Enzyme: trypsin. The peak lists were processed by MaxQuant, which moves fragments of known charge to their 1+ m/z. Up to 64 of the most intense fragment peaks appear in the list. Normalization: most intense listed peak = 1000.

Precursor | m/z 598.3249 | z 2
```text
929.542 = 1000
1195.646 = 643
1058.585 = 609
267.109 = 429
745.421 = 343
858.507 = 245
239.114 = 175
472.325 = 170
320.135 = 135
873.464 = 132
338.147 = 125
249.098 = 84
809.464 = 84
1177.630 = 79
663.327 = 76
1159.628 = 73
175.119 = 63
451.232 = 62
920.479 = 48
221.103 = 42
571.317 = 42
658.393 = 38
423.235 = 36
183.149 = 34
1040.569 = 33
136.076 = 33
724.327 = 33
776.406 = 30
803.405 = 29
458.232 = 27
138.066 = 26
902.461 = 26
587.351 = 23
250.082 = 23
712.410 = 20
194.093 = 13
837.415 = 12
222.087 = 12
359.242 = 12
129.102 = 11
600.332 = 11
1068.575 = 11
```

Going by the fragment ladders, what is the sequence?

Precursor record: m/z 598.3249 | charge 2+ | neutral mass 1194.635 Da.

y ladder, starting at 19.018 for water plus a proton, read from the C-terminus:
y1 175.119: +156.101 = R
y3 359.242: +184.123 = possibly A + L/I (order not shown)
y4 472.325: +113.083 = L/I
y5 587.351: +115.026 = D
y6 658.393: +71.042 = A
y7 745.421: +87.028 = S
y8 858.507: +113.086 = L/I
y9 929.542: +71.035 = A
y10 1058.585: +129.043 = E
Interval from the last y ion to the full peptide (MH+): 137.06 = H

b series (read from the N-terminus; start 1.007, a proton):
b2 267.109: +266.102 = possibly E + H (order not shown)
b3 338.147: +71.038 = A
b4 451.232: +113.085 = L/I
b ion 724.327: +273.095 = possibly C(+57.02) + L/I, or S + W (order not shown)
b ion 837.415: +113.088 = L/I
From the last b ion to the whole peptide (MH+, less water): 340.22 = a stretch of undetermined residues

From these steps alone: HEALSADL[184.123]R. L is written for L/I.

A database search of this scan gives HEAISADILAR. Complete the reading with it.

The gap of 184.123 is LA, calculated 184.121.
Its calculated mass is 1194.636 Da, and the precursor gives 1194.635.

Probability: 99%
Peaks accounted for:
175.12 → y1
239.11 → a2
249.10 → b2-H2O
267.11 → b2
320.14 → b3-H2O
338.15 → b3
359.24 → y3
423.24 → a4
451.23 → b4
472.33 → y4
587.35 → y5
658.39 → y6
724.33 → b7
745.42 → y7
837.42 → b8
858.51 → y8
929.54 → y9
1040.57 → y10-H2O
1058.59 → y10
1195.65 → prec